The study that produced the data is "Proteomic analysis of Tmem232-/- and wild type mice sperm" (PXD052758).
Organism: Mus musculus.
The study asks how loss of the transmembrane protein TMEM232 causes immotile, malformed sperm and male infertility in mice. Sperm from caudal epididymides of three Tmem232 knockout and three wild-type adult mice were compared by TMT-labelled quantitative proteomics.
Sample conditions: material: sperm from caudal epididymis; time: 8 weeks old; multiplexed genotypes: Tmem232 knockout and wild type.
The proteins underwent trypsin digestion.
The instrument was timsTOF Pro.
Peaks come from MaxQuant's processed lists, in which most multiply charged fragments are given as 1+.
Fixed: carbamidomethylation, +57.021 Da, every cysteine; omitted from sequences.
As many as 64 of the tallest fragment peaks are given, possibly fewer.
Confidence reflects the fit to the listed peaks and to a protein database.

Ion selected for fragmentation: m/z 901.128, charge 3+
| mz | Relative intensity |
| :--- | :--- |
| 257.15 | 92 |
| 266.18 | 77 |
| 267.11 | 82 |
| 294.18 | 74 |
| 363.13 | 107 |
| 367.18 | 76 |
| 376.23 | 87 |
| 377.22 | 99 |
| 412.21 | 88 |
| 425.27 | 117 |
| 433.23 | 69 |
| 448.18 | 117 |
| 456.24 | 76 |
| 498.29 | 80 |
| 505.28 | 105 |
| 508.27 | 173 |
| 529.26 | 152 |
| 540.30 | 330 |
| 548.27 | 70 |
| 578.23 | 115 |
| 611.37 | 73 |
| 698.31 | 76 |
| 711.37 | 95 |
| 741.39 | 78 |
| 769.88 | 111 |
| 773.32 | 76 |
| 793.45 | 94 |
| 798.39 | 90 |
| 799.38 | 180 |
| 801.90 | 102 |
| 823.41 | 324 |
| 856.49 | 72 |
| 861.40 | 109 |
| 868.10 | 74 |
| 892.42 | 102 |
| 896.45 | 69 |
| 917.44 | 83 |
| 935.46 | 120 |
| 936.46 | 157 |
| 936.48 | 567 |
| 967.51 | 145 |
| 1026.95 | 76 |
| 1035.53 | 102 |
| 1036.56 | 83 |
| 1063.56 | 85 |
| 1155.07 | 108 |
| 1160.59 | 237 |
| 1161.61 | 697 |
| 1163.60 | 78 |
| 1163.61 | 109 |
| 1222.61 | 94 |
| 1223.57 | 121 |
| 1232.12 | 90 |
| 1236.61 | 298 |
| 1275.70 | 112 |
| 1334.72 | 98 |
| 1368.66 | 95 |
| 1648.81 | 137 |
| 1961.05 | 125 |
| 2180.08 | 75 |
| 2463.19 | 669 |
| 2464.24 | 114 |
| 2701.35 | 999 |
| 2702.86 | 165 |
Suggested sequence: (+26.02)-VIHENFGIVEGLMTTVHSYTATQK [35%]
Assignments: 711.37 y6; 798.39 y7; 935.46 y8; 1236.61 y11; 2463.19 y22; 1232.12 y22++; 376.23 b3; 505.28 b4; 823.41 b7; 412.21 b7++; 936.48 b8; 1334.72 b12; 1163.60 b21++; 917.44 y8-H2O; 1648.81 y15-H2O; 2180.08 y20-NH3; 1223.57 y22-NH3++; 1155.07 b21-NH3++; 2701.35 p; 448.18 int. ENFG